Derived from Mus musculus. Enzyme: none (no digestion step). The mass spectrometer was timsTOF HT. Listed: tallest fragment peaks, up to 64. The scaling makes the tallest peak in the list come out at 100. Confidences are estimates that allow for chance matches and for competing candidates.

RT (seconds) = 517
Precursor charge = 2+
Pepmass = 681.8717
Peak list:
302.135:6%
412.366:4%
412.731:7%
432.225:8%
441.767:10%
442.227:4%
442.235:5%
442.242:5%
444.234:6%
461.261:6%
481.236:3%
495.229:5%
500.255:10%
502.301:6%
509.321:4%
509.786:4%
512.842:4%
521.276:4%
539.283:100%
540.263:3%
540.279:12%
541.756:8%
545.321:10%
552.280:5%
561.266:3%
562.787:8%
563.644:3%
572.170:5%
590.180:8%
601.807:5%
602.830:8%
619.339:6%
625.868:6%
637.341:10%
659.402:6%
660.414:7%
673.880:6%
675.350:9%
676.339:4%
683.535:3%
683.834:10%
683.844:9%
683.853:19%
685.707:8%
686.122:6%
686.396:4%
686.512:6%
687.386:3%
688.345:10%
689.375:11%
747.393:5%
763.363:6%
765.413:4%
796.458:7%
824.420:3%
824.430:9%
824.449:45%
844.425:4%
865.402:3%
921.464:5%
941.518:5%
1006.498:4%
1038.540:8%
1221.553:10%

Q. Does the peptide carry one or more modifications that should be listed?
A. Negative.

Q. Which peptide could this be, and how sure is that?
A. RPAPPPAHPPPSAA (0.99)

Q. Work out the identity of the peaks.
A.
- 442.227: y5
- 539.283: y6
- 676.339: y7
- 747.393: y8
- 844.425: y9
- 1038.540: y11
- 687.386: b7
- 824.449: b8
- 412.731: b8(2+)
- 461.261: b9(2+)
- 509.786: b10(2+)
- 637.341: b13(2+)
- 521.276: y6-18
- 659.402: a7
- 796.458: a8

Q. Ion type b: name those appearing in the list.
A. b7, b8, b9, b10 and b13.

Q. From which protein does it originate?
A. Coiled-coil-helix-coiled-coil-helix domain containing 10 (Chchd10, Q7TNL9), residues 15 to 28.

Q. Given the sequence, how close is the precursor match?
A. The m/z calculates to 681.8675, so the error is +6.2 ppm.

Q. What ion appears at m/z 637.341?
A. m/z: 637.341 | Ion: b13(2+) | Description: the first 13 residues (RPAPPPAHPPPSA), charge 2+